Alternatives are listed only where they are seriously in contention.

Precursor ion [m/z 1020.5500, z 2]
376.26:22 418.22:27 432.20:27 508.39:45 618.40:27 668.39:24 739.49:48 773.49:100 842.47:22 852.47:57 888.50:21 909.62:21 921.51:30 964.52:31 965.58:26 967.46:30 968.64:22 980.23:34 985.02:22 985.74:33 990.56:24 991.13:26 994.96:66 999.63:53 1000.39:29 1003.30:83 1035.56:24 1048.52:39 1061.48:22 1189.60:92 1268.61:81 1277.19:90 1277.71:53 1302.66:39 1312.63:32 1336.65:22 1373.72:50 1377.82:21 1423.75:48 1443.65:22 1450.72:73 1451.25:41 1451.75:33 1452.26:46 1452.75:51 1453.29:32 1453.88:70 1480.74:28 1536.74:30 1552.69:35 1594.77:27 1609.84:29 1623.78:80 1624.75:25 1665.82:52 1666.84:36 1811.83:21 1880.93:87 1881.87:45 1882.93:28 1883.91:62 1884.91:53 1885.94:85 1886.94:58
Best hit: [TMTpro]-ALESGAFTEVAAVDSLR (prob. 70%); [TMTpro]-AVGGGVYLMAGGTRAEAR (prob. 5%)
Precursor neutral mass: 2039.085 Da
Fragment assignments under the best match:
* 376.26 = b1
* 618.40 = b3
* 668.39 = y13^2
* 1665.82 = b14
* 1666.84 = b14 iso1

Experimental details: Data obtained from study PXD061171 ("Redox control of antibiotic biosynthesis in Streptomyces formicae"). Species of origin: Streptomyces formicae. Conditions of this sample: material: whole-cell biomass; medium: SFM agar; time: 5 days growth. The enzyme used for digestion was trypsin. Note that the data were acquired on Orbitrap Eclipse with CID fragmentation. Fragment masses are of low resolution, good to about 0.5 m/z.